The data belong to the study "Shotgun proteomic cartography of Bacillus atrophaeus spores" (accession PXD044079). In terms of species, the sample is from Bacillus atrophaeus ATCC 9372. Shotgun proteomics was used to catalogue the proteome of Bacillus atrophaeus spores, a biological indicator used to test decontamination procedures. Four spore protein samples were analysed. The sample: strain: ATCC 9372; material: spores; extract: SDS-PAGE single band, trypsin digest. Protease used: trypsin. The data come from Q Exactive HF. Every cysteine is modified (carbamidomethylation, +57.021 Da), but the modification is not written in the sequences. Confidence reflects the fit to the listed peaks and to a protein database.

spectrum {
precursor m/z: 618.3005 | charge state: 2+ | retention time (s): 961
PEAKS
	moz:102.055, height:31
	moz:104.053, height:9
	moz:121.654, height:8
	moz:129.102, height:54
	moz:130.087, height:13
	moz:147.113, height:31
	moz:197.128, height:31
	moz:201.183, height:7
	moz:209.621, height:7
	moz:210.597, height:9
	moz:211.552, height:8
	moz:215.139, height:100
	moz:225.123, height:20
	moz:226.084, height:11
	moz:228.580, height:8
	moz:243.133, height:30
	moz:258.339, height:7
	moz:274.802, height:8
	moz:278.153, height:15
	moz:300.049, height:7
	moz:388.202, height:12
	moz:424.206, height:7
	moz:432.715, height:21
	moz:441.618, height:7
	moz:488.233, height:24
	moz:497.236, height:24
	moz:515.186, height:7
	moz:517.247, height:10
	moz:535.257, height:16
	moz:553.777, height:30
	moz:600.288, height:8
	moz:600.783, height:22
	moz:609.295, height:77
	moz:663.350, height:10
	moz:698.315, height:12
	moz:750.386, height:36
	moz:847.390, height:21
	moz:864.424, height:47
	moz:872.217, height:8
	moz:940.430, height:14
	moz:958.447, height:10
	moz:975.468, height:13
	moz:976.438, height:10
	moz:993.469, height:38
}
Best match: ELENSKEQMK
P(correct): 0.99
Mods: none
Error: +0.1 ppm
Intensity explained: 79%
Bonds covered: 8 of 9
From protein: MlpA (BATR1942_06160, A0ABM5LWN6)
Position in protein: 330-339
Identified fragments: 215.139 a2, 609.295 prec-H2O²⁺, 129.102 y1-H2O, 864.424 y7, 993.469 y8, 750.386 y6, 147.113 y1, 102.055 a1, 553.777 y9²⁺, 243.133 b2, 497.236 y8²⁺, 488.233 y8-H2O²⁺, 847.390 y7-NH3, 432.715 y7²⁺, 225.123 b2-H2O, 535.257 y4, 278.153 y2, 940.430 b8-H2O, 130.087 y1-NH3, 388.202 y3-H2O, 663.350 y5, 976.438 y8-NH3, 517.247 y4-H2O, 958.447 b8, 104.053 imm. M, 424.206 y7-NH3²⁺